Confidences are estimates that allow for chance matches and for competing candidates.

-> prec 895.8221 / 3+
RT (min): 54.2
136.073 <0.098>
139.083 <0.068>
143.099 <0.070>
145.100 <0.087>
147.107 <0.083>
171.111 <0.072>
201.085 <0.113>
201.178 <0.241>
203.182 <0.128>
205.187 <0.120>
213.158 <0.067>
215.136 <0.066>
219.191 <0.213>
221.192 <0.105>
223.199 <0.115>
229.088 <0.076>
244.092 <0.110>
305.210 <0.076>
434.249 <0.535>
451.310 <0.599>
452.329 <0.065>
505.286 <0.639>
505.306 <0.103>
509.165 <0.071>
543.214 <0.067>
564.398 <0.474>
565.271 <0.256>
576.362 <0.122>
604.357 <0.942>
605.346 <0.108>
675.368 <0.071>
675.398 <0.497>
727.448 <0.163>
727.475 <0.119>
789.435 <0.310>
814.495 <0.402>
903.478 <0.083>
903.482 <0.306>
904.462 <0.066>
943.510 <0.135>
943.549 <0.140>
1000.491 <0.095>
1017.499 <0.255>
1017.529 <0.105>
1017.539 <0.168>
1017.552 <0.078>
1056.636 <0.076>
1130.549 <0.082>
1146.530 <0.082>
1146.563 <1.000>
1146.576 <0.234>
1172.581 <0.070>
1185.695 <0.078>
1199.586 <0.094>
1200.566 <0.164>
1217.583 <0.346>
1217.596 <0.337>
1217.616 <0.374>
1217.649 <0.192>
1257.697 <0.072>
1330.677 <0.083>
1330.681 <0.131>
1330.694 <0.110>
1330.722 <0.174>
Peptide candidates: {"(itraq8)-EAVANNNEAIVAELESYLK(itraq8)": "99%"}
Modifications: an iTRAQ 8-plex tag on the N-terminus and an iTRAQ 8-plex tag on K19; Mass error: -1.4 ppm; Bonds covered: 16 of 18; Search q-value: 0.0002; Measured neutral mass: 2684.444 Da; Order not fixed by the main ion series: V11-E13
Explained peaks: b8 = 1146.563, b3 = 604.357, b2 = 505.286, y1 = 451.310, b1 = 434.249, b4 = 675.398, y2 = 564.398, y4 = 814.495, b9 = 1217.616, b5 = 789.435, b6 = 903.482, b9-17 = 1200.566, y5 = 943.549, a3 = 576.362, y3 = 727.475, int. EA = 201.085, int. NE = 244.092, b10 = 1330.694, b7 = 1017.529, imm. Y = 136.073, b7-17 = 1000.491, b9-18 = 1199.586, tag ion = 305.210, y6 = 1056.636, int. AV = 171.111, int. IV = 213.158

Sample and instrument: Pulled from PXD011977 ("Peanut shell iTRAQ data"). Origin (species): Arachis hypogaea. Sample details: run type: fraction series; material: shell; extract: high-pH reversed-phase peptide fraction; itraq channels: mixed treatment conditions. Proteins were cut into peptides with trypsin. Analysis was carried out on TripleTOF 5600.